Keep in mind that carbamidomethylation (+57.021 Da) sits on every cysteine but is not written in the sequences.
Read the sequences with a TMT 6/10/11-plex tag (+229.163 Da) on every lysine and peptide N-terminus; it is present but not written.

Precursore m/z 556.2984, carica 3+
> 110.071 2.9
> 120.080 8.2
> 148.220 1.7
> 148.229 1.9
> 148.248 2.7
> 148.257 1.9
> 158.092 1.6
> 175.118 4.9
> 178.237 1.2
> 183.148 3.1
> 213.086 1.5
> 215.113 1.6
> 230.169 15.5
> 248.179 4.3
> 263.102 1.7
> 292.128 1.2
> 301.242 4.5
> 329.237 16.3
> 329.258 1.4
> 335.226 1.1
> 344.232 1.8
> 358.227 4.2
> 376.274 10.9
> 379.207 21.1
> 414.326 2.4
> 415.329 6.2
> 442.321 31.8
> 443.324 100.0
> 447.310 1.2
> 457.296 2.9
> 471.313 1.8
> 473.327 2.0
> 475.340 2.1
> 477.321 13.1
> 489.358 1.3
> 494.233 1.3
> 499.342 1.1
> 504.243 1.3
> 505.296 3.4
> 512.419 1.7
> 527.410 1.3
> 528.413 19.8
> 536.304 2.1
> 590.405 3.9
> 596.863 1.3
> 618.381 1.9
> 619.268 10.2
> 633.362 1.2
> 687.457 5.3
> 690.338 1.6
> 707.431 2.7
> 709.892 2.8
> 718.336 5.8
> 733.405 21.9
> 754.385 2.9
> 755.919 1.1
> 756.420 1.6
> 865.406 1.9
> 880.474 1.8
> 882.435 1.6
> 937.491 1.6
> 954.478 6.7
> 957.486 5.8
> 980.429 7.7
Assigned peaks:
- imm(F), 120.080
- cleaved tag, 230.169
- y4-H2O^2, 335.226
- y4^2, 344.232
- y1, 376.274
- y2, 477.321
- b2, 504.243
- y3, 590.405
- b3, 619.268
- y4, 687.457
- a4, 690.338
- b4, 718.336
- b5, 865.406
- b6, 980.429
Assignment: NCDVFDPITK, confident
Elemental formula: C68[13C]8H121N15[15N]2O22S | Monoisotopic mass: 1665.8802 Da | Precursor error: -4.1 ppm | Intensity explained: 22% | Source protein: BTB domain-containing protein (IVNS1ABP, A0ABI7WKX3) | Location: 481-490
Likely also present: QFLDFGR, 2+, precursor 556.31. Ions: y1 175.118, y3 379.207, y4 494.233, b2 505.296, b3 618.381, b4 733.405, y6 754.385, b5 880.474, b6 937.491

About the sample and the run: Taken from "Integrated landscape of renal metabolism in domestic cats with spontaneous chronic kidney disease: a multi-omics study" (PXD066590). The sample under study is from Felis catus. Proteolytic enzyme: trypsin. Instrument | Orbitrap Fusion Lumos.